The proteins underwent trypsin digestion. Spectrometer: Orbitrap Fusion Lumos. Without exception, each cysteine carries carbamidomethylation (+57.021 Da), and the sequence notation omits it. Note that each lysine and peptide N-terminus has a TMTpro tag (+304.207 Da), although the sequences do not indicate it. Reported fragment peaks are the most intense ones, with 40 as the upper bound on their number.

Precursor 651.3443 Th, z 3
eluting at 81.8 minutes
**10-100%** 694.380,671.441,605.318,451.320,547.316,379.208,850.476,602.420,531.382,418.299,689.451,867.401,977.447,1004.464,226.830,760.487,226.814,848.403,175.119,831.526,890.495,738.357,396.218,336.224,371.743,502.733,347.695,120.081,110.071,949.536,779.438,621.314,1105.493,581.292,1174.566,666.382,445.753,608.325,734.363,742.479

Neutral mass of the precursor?
Neutral mass: 1951.011 Da; formula: (m/z − 1.00728) × 3.

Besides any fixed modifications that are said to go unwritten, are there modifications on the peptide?
Nope.

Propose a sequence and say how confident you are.
LLASASQENEPFWR
Match confidence: 0.99
Runners-up: none

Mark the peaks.
120.081: imm. F
175.119: y1
418.299: b1
531.382: b2
602.420: b3
605.318: y4
671.441: b4-H2O
689.451: b4
734.363: y5
742.479: b5-H2O
760.487: b5
848.403: y6
977.447: y7

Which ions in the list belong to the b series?
b1, b2, b3, b4 and b5.

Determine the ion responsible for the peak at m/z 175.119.
That's y1 at m/z 175.119, in other words the last residue (R), charge 1+.

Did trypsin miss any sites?
None.